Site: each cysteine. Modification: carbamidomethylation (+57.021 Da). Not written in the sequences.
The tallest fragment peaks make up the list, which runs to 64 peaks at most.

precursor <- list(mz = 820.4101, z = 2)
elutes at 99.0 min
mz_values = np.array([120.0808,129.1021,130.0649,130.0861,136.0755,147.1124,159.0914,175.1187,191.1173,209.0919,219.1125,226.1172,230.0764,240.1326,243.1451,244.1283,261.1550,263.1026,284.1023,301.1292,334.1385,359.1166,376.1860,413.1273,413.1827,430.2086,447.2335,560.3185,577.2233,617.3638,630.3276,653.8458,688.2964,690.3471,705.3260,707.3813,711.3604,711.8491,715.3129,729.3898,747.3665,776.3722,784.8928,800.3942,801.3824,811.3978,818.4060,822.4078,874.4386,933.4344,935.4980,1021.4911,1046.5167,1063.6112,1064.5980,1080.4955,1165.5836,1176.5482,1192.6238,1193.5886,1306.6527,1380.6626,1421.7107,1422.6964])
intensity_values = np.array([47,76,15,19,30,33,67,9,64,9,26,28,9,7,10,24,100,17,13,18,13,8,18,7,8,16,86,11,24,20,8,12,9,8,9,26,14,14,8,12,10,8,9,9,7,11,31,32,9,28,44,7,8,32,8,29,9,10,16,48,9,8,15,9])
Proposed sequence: AFDNEKIDFIWNK [confident, 99%]
PTMs: none | Chemical formula: C77H110N18O22 | Calculated mass: 1638.8042 Da | Share of listed intensity explained: 82% | Bond coverage: 12 of 12 | From protein: Thioredoxin reductase (BATR1942_15300, A0ABM5M1P7) | Taxon: Bacillus atrophaeus | Order not shown by the fragments: none
Identified fragments:
- y2, 261.1550
- y3, 447.2335
- y1-H2O, 129.1021
- Imm-W, 159.0914
- a2, 191.1173
- b10, 1193.5886
- Imm-F, 120.0808
- y7, 935.4980
- y1, 147.1124
- y8, 1063.6112
- y6, 822.4078
- b7, 818.4060
- b9, 1080.4955
- b8, 933.4344
- y5, 707.3813
- b2, 219.1125
- y2-NH3, 244.1283
- b5, 577.2233
- y1-NH3, 130.0861
- internal IDF, 376.1860
- internal WN, 301.1292
- internal FD, 263.1026
- y3-NH3, 430.2086
- y9, 1192.6238
- y11, 1421.7107
- y11++, 711.3604
- b3, 334.1385
- y10++, 653.8458
- p-H2O++, 811.3978
- y4, 560.3185
- b10-NH3, 1176.5482
- b12++, 747.3665
- y2-H2O, 243.1451
- b6-NH3, 688.2964
- b7-H2O, 800.3942
- internal DN, 230.0764
- b6, 705.3260
- a10, 1165.5836
- y12++, 784.8928
- y12-NH3++, 776.3722
- internal DNE, 359.1166
- b11++, 690.3471
- b7-NH3, 801.3824

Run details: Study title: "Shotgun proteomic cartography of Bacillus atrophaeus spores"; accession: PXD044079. The sample was sourced from Bacillus atrophaeus ATCC 9372. Recorded for this sample: strain: ATCC 9372; material: spores; extract: SDS-PAGE single band, trypsin digest. Proteins were cut into peptides with trypsin. MS used: Q Exactive HF.